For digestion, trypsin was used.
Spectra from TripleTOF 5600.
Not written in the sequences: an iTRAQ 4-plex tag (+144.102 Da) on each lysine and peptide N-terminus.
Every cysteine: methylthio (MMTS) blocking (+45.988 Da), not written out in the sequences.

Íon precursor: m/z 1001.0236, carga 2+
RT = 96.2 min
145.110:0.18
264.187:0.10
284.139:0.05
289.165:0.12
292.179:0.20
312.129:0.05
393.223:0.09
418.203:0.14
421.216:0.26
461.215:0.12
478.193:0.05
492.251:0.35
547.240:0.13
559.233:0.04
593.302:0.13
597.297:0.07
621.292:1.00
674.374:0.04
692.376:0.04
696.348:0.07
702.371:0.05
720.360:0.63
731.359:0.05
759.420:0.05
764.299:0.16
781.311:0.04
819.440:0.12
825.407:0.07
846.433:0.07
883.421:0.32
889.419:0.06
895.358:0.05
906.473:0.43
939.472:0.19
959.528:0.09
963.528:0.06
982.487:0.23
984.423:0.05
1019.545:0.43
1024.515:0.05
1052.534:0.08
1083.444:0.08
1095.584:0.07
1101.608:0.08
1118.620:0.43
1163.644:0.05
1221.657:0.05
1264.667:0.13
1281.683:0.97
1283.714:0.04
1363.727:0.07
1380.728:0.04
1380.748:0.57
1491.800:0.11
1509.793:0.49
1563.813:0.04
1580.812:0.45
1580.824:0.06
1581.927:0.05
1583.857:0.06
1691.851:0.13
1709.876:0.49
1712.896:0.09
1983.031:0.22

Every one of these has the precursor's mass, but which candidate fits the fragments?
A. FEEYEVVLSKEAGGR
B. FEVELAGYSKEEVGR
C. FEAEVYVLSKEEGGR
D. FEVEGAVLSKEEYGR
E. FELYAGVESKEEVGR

Answer: C

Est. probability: 99%
Fragment matches:
| m/z | ion |
|---|---|
| 621.292 | b4 |
| 1281.683 | y10 |
| 720.360 | b5 |
| 1380.748 | y11 |
| 1509.793 | y12 |
| 1709.876 | y14 |
| 1019.545 | y8 |
| 906.473 | y7 |
| 1118.620 | y9 |
| 492.251 | b3 |
| 883.421 | b6 |
| 421.216 | b2 |
| 982.487 | b7 |
| 292.179 | b1 |
| 145.110 | cleaved tag |
| 418.203 | y4 |
| 547.240 | y5 |
| 1691.851 | y14-H2O |
| 593.302 | a4 |
| 1264.667 | y10-NH3 |
| 819.440 | y6 |
| 289.165 | y3 |
| 1491.800 | y12-H2O |
| 264.187 | a1 |
| 393.223 | a2 |
| 1712.896 | b12 |
| 1101.608 | y9-NH3 |
| 1095.584 | b8 |
| 846.433 | y14-H2O^2+ |
| 1363.727 | y11-NH3 |
| 1580.824 | y13 |
| 1583.857 | b11 |
| 702.371 | b5-H2O |
| 1563.813 | y13-NH3 |